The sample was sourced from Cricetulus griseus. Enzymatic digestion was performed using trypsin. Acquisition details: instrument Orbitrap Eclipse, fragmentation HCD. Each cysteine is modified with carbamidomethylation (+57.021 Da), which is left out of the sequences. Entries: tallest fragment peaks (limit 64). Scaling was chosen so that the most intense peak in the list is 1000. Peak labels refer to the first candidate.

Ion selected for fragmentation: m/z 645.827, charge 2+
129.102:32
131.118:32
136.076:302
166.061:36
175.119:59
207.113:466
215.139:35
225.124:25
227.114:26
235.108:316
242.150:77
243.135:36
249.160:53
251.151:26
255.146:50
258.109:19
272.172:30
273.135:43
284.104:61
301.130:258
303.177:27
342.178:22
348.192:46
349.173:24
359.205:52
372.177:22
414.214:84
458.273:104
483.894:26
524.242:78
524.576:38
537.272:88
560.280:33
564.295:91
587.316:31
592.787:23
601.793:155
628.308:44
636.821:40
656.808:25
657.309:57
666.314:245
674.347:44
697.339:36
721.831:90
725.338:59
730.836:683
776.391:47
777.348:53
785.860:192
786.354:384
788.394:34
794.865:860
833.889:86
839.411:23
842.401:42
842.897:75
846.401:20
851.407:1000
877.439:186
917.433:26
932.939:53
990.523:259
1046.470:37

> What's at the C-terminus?
The residue is arginine (R).

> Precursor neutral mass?
1289.639 Da, obtained as 2 × (m/z − 1.00728).

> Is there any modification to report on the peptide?
No modifications to list.

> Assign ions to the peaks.
136.08: imm(Y), 175.12: y1, 273.14: a2, 301.13: b2, 414.21: b3, 564.30: y10²⁺, 636.82: parent-H2O²⁺, 776.39: y7, 877.44: y8, 990.52: y9

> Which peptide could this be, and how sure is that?
  YHLTESALSNR - very high, 99%
Looks chimeric with: AYLQEEERENSEVSPR (3+, m/z 645.97): 235.11: b2, 272.17: y2, 348.19: b3, 359.21: y3, 458.27: y4, 587.32: y5, 674.35: y6, 788.39: y7, 917.43: y8